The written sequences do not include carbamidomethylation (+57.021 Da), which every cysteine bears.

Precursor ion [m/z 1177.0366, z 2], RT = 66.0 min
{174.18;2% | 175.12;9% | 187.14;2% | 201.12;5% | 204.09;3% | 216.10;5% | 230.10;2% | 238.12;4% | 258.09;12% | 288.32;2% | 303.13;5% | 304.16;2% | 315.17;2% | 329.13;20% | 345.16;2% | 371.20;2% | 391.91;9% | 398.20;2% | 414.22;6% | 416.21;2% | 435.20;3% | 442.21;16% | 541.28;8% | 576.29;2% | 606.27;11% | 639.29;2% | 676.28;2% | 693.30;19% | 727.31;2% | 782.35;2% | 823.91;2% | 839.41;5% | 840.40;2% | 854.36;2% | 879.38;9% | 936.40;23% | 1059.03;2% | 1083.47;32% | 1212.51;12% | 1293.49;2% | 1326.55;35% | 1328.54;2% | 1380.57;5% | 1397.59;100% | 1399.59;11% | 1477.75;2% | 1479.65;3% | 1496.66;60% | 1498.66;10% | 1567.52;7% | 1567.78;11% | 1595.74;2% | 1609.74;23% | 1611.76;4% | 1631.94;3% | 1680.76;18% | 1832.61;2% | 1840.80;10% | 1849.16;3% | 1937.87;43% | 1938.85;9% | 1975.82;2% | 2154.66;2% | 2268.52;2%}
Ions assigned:
175.12  y1
201.12  b2
216.10  internal-NT
230.10  internal-PC-CO
258.09  internal-PC
303.13  internal-SNT
304.16  y2
315.17  b3
329.13  internal-PCA
345.16  internal-CAL
398.20  b4-H2O
416.21  b4
435.20  y3
442.21  internal-PCAL
541.28  internal-PCALV
606.27  y5
676.28  y6-NH3
693.30  y6
727.31  b7-NH3
839.41  b8-H2O
840.40  b8-NH3
879.38  y7
936.40  y8
1083.47  y9
1212.51  y10
1326.55  y11
1380.57  y12-NH3
1397.59  y12
1496.66  y13
1609.74  y14
1680.76  y15
1840.80  y16
1937.87  y17
Peptide candidates:
1. LSNTPCALVANEFGWSGNMER | confident
Monoisotopic mass: 2352.0627 Da
Error: -1.7 ppm
Explained intensity: 81%
Bonds covered: 18 of 20
Stretches of unproven order: L1-S2, G17-N18

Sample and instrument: The sample comes from Schistosoma mansoni. Experimental condition: material: esophageal fragment; time: adult, 45 days after mouse infection. The digesting enzyme was trypsin.